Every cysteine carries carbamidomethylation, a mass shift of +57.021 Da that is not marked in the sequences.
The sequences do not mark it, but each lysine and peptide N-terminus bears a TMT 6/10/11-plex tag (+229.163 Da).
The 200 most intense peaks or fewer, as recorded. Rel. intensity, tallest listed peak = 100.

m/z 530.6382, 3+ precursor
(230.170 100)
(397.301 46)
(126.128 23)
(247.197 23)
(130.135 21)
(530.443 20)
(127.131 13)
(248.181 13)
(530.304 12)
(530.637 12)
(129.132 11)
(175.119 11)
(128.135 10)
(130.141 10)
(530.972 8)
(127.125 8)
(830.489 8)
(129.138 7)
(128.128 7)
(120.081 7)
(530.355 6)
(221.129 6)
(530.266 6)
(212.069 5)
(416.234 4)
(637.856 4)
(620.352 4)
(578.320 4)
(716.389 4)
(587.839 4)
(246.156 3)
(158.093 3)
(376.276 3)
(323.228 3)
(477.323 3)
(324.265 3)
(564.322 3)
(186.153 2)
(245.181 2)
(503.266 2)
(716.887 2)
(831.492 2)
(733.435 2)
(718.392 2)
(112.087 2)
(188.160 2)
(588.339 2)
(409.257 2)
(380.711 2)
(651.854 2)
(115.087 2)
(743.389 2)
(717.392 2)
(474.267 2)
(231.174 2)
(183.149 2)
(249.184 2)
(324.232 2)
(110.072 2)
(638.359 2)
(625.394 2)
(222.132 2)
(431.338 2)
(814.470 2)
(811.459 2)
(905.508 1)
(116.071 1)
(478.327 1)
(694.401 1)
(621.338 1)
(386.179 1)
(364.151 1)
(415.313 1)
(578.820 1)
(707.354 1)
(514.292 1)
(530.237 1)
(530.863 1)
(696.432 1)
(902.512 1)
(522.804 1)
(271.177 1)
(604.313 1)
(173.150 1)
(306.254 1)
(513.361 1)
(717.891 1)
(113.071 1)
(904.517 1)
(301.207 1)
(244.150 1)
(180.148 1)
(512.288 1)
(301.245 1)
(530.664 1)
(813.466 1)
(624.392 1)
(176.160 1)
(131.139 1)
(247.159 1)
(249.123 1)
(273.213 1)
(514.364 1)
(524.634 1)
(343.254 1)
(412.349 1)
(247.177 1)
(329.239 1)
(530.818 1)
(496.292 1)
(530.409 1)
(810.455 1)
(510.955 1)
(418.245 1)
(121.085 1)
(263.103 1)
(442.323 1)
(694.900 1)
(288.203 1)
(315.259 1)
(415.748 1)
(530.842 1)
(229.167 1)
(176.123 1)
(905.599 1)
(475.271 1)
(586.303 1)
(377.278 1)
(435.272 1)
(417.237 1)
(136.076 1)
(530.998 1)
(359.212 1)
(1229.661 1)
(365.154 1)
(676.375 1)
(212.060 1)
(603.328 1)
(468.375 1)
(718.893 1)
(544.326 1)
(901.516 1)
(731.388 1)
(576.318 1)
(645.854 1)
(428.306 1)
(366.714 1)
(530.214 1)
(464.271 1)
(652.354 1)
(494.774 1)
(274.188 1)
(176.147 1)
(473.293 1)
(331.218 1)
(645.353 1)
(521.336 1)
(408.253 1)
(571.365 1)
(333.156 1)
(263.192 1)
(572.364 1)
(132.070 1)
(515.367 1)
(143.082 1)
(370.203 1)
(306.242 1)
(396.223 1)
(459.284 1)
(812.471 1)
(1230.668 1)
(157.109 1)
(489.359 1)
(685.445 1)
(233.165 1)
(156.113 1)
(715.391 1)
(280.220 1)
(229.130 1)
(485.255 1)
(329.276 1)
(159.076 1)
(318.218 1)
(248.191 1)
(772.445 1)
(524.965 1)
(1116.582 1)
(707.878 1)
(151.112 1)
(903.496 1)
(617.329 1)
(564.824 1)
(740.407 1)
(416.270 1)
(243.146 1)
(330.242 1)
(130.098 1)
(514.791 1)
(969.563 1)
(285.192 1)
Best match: ADSTRPLGQFLR
Probability correct: 99%
Molecular formula: C67[13C]4H117N20[15N]O20
Error: +2.5 ppm
Cleavages seen: 11 of 11
From protein: Probable phosphoketolase (Synpcc7942_2080, Q31LF9)
Position in protein: 399-410
Measured neutral mass: 1588.893 Da
Order not fixed by the main ion series: none
Annotation:
230.170	whole tag
126.128	reporter ion
130.135	reporter ion
127.131	reporter ion
530.637	p^3
129.132	reporter ion
175.119	y1
128.135	reporter ion
130.141	reporter ion
127.125	reporter ion
830.489	y7
129.138	reporter ion
128.128	reporter ion
120.081	imm(F)
416.234	b2
620.352	y5
578.320	b9^2
587.839	y10^2
158.093	y1-NH3
503.266	b3
831.492	y7 iso1
733.435	y6
112.087	imm(R-NH3)
588.339	y10^2 iso1
380.711	b5^2
651.854	b10^2
743.389	b5-NH3
231.174	whole tag iso1
578.820	b9^2 iso1
514.292	b8^2
271.177	y2-NH3
604.313	b4
301.207	b1
813.466	y7-NH3
131.139	reporter ion
273.213	a1
524.634	p-H2O^3
418.245	y3-NH3
121.085	imm(F) iso1
288.203	y2
415.748	y7^2
176.123	y1 iso1
586.303	b4-H2O
435.272	y3
417.237	b2 iso1
603.328	y5-NH3
544.326	y9^2
576.318	a4
645.854	y11^2 iso1
652.354	b10^2 iso1
645.353	y11^2
157.109	y1-H2O
485.255	b3-H2O
524.965	p-H2O^3 iso1
514.791	b8^2 iso1
969.563	y8-NH3

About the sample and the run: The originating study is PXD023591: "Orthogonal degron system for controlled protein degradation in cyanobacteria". The sample under study is from Synechococcus elongatus PCC 7942 = FACHB-805. The study installs and optimizes an orthogonal degron system for inducible, controlled protein degradation in the cyanobacterium Synechococcus elongatus PCC 7942. Proteome-wide effects were assessed by TMT-labelled quantitative proteomics comparing uninduced cultures with cultures induced for 2 h and 4 h, three replicates each, all multiplexed in one run. Acetone precipitation, TFE-assisted reduction/alkylation, trypsin/LysC digestion, C18 StageTip cleanup, TMT labelling and pooling; nanoLC C18 125-min gradient on Q Exactive HF-X, top-15 HCD DDA. The sample: strain: PCC 7942; method: TMT labelling, nanoLC-MS/MS Q Exactive HF-X, HCD DDA; mixed conditions: uninduced, 2 h induced, 4 h induced degron system (3 replicates each). Protein digestion was performed with trypsin.